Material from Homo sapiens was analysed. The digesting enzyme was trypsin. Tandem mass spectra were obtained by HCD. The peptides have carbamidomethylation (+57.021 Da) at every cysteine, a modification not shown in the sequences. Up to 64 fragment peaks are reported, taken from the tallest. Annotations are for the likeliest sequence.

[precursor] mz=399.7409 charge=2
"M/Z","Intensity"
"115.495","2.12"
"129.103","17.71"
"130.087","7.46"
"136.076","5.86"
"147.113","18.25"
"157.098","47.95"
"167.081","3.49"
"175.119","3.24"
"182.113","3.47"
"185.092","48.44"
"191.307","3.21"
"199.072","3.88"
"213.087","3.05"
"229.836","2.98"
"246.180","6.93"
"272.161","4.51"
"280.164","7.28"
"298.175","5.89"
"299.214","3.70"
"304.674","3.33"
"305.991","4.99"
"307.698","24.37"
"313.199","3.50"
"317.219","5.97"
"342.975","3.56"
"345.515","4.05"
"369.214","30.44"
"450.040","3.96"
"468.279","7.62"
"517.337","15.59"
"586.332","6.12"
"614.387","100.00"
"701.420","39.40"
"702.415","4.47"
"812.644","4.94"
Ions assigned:
| m/z | ion |
|---|---|
| 147.113 | y1 +K |
| 246.180 | y2 +V |
| 317.219 | y3 +A |
| 517.337 | y5 +SI |
| 614.387 | y6 +P |
| 307.698 | y6++ |
| 701.420 | y7 +S |
| 185.092 | b2 +PS |
| 129.103 | y1-H2O |
| 130.087 | y1-NH3 |
| 167.081 | b2-H2O |
| 157.098 | a2 |
| 272.161 | internal SIA |
| 280.164 | internal PSI-H2O |
| 298.175 | internal PSI |
| 369.214 | internal PSIA |
| 468.279 | internal PSIAV |
Likeliest peptide: PSPSIAVK
Conf.: 99%
Lower-ranked matches: none
PTMs: none | Molecular formula: C36H63N9O11 | Calculated mass: 797.4647 Da | Intensity explained: 85% | Protein match: Zinc finger and BTB domain-containing protein 21 (ZBTB21, Q9ULJ3) | Taxon: Homo sapiens | Measured neutral mass: 797.467 Da | Order not shown by the fragments: S4-I5